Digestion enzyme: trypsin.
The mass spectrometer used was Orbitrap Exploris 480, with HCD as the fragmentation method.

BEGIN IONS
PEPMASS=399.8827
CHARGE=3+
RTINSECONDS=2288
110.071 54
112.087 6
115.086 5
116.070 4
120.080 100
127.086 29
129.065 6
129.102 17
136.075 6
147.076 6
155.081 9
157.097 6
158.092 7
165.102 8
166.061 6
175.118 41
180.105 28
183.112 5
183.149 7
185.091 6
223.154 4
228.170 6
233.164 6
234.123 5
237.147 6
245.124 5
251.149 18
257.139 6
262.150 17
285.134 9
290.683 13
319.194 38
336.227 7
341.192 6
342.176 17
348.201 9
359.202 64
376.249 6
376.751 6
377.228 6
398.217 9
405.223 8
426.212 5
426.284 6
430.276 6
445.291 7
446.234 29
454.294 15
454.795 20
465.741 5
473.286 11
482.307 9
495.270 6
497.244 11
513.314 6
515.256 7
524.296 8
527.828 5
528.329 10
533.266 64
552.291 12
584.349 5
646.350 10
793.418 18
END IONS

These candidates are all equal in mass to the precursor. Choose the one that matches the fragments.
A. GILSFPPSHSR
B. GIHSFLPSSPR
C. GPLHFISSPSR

GPLHFISSPSR (C). Per candidate, the matched b and y ions number 2 for A, 4 for B and 12 for C.

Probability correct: 99%
Annotated peaks: immonium H at 110.071; immonium R-NH3 at 112.087; immonium F at 120.080; a2 at 127.086; b2 at 155.081; SP-CO internal at 157.097; y1-NH3 at 158.092; y1 at 175.118; y3^2+ at 180.105; SP internal at 185.091; LH-CO internal at 223.154; y2-NH3 at 245.124; LH internal at 251.149; HF-CO internal at 257.139; y2 at 262.150; HF internal at 285.134; y3-H2O at 341.192; y3-NH3 at 342.176; PLH internal at 348.201; y3 at 359.202; a4 at 377.228; LHF internal at 398.217; b4 at 405.223; y4 at 446.234; y8^2+ at 465.741; PLHF internal at 495.270; y5-H2O at 515.256; a5 at 524.296; y5 at 533.266; b5 at 552.291; y6 at 646.350; y7 at 793.418